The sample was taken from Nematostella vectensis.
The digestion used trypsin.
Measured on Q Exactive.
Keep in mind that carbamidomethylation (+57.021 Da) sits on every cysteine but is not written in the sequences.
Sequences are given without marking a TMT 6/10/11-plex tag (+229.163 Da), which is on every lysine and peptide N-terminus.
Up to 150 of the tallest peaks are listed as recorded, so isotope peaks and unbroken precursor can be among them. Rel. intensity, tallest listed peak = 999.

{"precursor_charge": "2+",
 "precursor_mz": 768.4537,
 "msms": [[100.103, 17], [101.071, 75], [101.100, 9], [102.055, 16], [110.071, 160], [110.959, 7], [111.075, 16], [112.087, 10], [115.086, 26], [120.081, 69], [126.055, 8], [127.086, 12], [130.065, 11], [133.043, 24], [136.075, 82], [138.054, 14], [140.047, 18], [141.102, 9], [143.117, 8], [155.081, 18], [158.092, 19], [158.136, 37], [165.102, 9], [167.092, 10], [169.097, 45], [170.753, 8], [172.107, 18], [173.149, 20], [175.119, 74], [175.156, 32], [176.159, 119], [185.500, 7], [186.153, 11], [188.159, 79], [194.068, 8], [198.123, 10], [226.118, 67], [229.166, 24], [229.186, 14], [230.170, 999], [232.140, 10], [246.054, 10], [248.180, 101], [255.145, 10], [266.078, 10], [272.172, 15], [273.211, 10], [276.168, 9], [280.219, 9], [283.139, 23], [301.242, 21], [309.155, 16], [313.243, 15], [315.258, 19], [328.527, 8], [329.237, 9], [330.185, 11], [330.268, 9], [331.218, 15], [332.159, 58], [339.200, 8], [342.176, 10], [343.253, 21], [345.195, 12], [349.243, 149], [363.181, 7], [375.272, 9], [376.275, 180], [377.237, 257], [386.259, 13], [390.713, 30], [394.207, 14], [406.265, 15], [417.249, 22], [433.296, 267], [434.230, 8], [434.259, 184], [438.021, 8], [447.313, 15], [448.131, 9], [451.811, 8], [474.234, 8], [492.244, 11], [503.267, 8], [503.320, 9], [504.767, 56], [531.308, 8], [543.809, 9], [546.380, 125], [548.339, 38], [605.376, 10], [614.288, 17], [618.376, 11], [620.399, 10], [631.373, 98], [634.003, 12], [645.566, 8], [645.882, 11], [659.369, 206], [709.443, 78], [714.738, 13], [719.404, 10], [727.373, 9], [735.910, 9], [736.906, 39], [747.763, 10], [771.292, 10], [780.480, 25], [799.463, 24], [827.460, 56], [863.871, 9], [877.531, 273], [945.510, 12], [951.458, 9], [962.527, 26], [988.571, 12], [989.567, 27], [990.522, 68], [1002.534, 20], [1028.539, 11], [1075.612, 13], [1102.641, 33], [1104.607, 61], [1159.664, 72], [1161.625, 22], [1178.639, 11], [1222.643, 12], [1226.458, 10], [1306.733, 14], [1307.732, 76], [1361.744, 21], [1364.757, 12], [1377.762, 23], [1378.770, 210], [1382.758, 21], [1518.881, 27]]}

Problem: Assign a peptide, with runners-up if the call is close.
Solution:
1. FGPQPAYIGK (almost certain, 99%)

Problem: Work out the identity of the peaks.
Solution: 230.170 = cleaved tag; 877.531 = y6; 433.296 = y2; 377.237 = b1; 659.369 = b4; 434.259 = b2; 376.275 = y1; 349.243 = a1; 546.380 = y3; 631.373 = a4; 136.075 = imm(Y); 709.443 = y4; 101.071 = imm(Q); 1159.664 = y9; 120.081 = imm(F); 990.522 = b7; 332.159 = int. PAY; 827.460 = b6; 1102.641 = y8; 962.527 = a7; 780.480 = y5; 799.463 = a6; 283.139 = int. GPQ; 406.265 = a2; 394.207 = int. PQPA; 988.571 = y7-NH3; 503.320 = a3; 531.308 = b3

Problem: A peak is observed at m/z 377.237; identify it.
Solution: The peak at m/z 377.237 is the ion b1, which here means the first residue (F), charge 1+.

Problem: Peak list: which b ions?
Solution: b1, b2, b3, b4, b6 and b7.

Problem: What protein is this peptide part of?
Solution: Sodium/calcium exchanger membrane region domain-containing protein (NEMVEDRAFT_v1g214543, A7SMH8), residues 222 to 231.